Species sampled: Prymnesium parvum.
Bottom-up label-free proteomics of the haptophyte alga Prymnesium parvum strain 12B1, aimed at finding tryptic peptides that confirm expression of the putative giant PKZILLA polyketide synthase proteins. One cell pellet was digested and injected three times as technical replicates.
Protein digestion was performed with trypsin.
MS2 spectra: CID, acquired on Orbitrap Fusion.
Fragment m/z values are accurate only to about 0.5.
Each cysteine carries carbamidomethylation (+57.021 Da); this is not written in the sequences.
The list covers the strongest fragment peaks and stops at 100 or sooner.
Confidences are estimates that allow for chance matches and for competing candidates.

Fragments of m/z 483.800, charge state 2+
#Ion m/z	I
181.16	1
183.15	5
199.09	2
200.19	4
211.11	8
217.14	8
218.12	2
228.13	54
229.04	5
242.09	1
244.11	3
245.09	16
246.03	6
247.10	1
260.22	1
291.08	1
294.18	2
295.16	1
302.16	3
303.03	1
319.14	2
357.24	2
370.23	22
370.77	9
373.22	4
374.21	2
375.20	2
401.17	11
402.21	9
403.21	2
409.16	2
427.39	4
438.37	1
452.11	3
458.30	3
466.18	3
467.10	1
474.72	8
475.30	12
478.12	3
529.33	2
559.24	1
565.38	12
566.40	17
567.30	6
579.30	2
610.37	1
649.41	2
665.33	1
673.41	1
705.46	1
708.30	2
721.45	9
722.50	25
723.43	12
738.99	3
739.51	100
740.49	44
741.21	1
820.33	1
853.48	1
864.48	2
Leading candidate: INPLATLPK
Chance of being right: 99%
Mods: none; Explained intensity: 58%; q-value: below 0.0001; Species: Prymnesium parvum; Order taken from the database: P3-L4, P8-K9
Fragment annotation:
a2: 200.19
b2-NH3: 211.11
b2: 228.13
y2: 244.11
y3: 357.24
y7²⁺: 370.23
y8²⁺: 427.39
y4: 458.30
y5: 529.33
y7-H2O: 721.45
y7-NH3: 722.50
y7: 739.51
y7+i: 740.49